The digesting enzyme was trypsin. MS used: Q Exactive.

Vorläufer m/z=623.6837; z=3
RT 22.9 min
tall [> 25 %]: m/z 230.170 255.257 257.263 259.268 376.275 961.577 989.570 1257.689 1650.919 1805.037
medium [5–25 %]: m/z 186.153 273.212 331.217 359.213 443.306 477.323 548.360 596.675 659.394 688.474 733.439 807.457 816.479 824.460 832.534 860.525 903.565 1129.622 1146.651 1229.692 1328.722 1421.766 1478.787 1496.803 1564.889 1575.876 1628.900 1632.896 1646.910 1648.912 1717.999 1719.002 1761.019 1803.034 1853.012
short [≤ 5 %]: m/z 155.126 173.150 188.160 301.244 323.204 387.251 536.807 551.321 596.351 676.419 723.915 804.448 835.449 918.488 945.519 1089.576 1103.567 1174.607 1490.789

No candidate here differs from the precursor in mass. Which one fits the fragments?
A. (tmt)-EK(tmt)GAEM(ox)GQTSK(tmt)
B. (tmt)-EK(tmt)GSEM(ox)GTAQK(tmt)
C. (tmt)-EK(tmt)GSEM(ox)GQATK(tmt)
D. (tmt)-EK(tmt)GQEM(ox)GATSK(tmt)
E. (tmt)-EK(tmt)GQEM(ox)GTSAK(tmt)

C fits best. b and y ions matched to peaks: 3 for A, 7 for B, 9 for C, 3 for D and 3 for E.

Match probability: 99%
Fragment matches: {"cleaved tag": 230.170, "a1": 331.217, "b1": 359.213, "y1": 376.275, "b3^2": 387.251, "y2": 477.323, "y3": 548.360, "y4-NH3": 659.394, "y4": 676.419, "a2": 688.474, "y5": 733.439, "y6-CH4SO": 816.479, "a4": 832.534, "b4": 860.525, "y7-CH4SO": 945.519, "a5": 961.577, "b5": 989.570, "y9-CH4SO": 1089.576, "b7-CH4SO": 1129.622, "b8-CH4SO": 1257.689, "b9-CH4SO": 1328.722}